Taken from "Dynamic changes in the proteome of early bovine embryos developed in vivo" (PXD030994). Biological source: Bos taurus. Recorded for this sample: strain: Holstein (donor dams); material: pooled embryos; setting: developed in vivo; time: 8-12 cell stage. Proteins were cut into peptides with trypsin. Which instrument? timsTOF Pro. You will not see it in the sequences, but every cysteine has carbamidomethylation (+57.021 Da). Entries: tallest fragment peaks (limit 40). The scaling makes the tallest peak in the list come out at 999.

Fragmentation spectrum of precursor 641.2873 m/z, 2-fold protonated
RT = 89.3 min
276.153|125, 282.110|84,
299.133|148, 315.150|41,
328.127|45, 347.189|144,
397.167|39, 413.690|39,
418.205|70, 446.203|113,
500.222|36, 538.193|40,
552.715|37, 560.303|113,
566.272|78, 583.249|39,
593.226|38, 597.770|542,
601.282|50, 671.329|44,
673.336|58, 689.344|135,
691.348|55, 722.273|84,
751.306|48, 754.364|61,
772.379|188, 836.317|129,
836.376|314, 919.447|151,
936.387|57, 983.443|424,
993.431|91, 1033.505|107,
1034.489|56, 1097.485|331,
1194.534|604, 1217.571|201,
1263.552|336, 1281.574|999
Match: SPNFM(+15.99)ENVAEK, probability 99%
Chemical formula: C54H84N14O20S
Theoretical neutral mass: 1280.5707 Da
Share of listed intensity explained: 77%
Cleavages seen: 9 of 10
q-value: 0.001
Source protein: Clusterin (CLU, P17697)
Precursor neutral mass: 1280.560 Da
Order not shown by the fragments: E10-K11
Interpreted peaks: y2 (276.15) | y3 (347.19) | y5 (560.30) | y6 (689.34) | y7 (836.38) | y8 (983.44) | y9 (1097.49) | y10 (1194.53) | y10(2+) (597.77) | b3 (299.13) | b4 (446.20) | b5 (593.23) | b6 (722.27) | b7 (836.32) | y6-H2O (671.33) | y7-CH4SO (772.38) | y8-CH4SO (919.45) | b3-NH3 (282.11) | a4 (418.21) | precursor (1281.57) | int(NFM(+15.99)E) (538.19)